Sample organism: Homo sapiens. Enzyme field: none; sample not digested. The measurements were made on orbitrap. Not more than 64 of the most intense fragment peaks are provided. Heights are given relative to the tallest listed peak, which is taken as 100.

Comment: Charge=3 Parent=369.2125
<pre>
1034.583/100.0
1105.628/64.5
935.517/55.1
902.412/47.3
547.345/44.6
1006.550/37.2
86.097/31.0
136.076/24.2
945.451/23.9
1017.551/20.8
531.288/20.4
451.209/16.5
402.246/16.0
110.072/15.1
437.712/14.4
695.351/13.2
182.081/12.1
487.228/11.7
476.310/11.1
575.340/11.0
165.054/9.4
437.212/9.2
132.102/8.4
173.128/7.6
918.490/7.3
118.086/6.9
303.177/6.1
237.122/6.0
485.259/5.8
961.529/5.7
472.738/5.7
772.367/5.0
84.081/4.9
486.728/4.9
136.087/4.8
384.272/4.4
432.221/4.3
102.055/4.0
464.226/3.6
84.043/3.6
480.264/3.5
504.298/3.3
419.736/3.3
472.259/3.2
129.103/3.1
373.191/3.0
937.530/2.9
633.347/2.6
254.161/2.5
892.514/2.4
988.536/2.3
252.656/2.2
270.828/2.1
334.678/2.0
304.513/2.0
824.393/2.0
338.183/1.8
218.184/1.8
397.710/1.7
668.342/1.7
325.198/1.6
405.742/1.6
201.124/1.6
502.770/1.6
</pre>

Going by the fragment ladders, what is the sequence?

The neutral mass calculated from the precursor m/z 369.2125 and charge 3+ is 1104.616 Da.

y series, read from the C-terminus, beginning at water plus a proton (19.018):
y1 118.086: +99.068 = V
y3 402.246: +284.160 = tentatively Q + R, order unknown
y4 531.288: +129.042 = E
y5 668.342: +137.054 = H
y7 937.530: +269.188 = tentatively L/I + R, order unknown
y8 1034.583: +97.053 = P
The whole peptide (MH+) lies 71.04 above the last y ion, matching A

b ladder as read from the N-terminus, with a proton (1.007) as the base:
b(n) 325.198: +324.191 = an unassigned stretch
b(n) 575.340: +250.142 = tentatively H + L/I, order unknown
b(n) 988.536: +413.196 = an unassigned stretch
MH+ - H2O - last b ion: 99.08 = V

b 325.198 plus y 937.530 differs from the neutral mass plus two protons by 156.10 = R
b 325.198 plus y 668.342 differs from the neutral mass plus two protons by 113.09 = L/I

Combined: APRLHE(284.160 Da)V. These steps give only the mass of each gap. L stands for leucine or isoleucine, which have the same mass.

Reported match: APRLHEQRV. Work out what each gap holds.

- QR: calculated 284.160, observed 284.160
Calculated mass 1104.615 Da; observed 1104.616 Da.

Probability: 0.99
Marked peaks:
118.086	y1
402.246	y3
531.288	y4
668.342	y5
334.678	y5^2
937.530	y7
1034.583	y8
325.198	b3
575.340	b5
988.536	b8
1017.551	y8-NH3
547.345	a5
1105.628	prec
633.347	PRLHE internal
84.043	imm E-H2O
86.097	imm L/I
102.055	imm E
110.072	imm H